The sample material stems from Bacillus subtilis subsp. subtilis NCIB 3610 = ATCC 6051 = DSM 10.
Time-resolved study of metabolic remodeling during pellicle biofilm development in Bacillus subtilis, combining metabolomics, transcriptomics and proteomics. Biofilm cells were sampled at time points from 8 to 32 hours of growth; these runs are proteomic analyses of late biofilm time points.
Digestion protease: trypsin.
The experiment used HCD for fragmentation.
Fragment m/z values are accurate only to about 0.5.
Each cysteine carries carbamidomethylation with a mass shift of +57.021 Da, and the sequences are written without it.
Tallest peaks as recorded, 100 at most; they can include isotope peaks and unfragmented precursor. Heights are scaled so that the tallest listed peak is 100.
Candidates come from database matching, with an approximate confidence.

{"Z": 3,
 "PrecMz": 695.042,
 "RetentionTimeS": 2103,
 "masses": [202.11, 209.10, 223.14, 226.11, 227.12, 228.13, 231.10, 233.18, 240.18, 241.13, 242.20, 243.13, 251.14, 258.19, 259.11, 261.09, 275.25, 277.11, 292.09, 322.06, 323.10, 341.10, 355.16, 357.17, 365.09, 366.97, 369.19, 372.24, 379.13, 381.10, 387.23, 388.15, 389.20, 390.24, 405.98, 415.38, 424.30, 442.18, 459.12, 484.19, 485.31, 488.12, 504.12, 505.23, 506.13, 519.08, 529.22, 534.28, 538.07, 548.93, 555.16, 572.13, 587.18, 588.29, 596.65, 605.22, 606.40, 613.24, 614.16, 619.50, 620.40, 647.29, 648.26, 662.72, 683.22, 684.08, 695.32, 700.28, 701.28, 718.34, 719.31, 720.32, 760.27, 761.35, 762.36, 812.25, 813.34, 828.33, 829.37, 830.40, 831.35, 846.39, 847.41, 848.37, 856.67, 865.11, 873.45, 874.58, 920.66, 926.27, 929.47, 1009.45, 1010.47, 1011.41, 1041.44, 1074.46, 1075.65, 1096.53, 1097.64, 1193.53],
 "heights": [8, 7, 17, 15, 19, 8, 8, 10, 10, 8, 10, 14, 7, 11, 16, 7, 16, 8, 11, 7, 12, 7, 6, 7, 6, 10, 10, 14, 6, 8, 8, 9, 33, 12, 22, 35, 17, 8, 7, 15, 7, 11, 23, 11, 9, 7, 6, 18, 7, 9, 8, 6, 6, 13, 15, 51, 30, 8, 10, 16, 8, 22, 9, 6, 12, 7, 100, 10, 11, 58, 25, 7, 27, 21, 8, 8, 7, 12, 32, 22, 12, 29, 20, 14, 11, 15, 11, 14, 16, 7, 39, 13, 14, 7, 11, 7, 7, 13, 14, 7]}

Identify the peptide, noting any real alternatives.
LIKEEFINSYQLTDNKK [confident]

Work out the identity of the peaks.
275.25 y2 +KK; 389.20 y3 +N; 504.12 y4 +D; 605.22 y5 +T; 718.34 y6 +L; 846.39 y7 +Q; 1009.45 y8 +Y; 1096.53 y9 +S; 548.93 y9²⁺; 865.11 y14²⁺; 929.47 y15²⁺ +K; 227.12 b2 +LI; 355.16 b3 +K; 484.19 b4 +E; 613.24 b5 +E; 760.27 b6 +F; 873.45 b7 +I; 1074.46 b9 +NS; 619.50 b10²⁺ +Y; 683.22 b11²⁺ +Q; 700.28 y6-H2O; 701.28 y6-NH3; 829.37 y7-NH3; 209.10 b2-H2O; 390.24 y3 13C; 485.31 b4 13C; 719.31 y6 13C; 830.40 y7-NH3 13C; 847.41 y7 13C

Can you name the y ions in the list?
y2, y3, y4, y5, y6, y7, y8, y9, y14 and y15.

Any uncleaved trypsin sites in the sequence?
The sequence shows 2: after K3 and K16.

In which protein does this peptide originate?
HTH-type transcriptional regulator PchR (pchR, P40762), residues 85 to 101.